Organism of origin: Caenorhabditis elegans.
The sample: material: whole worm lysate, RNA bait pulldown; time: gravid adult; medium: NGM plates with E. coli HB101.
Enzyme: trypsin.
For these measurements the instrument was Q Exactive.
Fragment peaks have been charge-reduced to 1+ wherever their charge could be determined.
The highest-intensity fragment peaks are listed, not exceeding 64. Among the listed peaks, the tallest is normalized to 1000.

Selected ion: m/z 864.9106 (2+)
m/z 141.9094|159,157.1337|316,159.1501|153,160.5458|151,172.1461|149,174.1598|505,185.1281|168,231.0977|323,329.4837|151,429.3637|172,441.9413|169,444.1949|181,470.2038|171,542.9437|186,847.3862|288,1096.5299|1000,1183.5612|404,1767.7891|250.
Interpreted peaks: 470.2038 y(3), 1096.5299 y(9), 1183.5612 y(10), 185.1281 b(2), 157.1337 a(2), 231.0977 int. TE
Putative peptide: ALTEMSPTDTVLYC(+57.02)K
Certainty: 0.90
Alternatives: none
Bond coverage: 4 of 14 | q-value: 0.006 | From protein: CTCHY-type domain-containing protein (CELE_F33A8.4, O62214) | Protein's organism: Caenorhabditis elegans | Observed mass: 1727.807 Da | Order not shown by the fragments: A1-L2, T3-M5, P7-L12, Y13-K15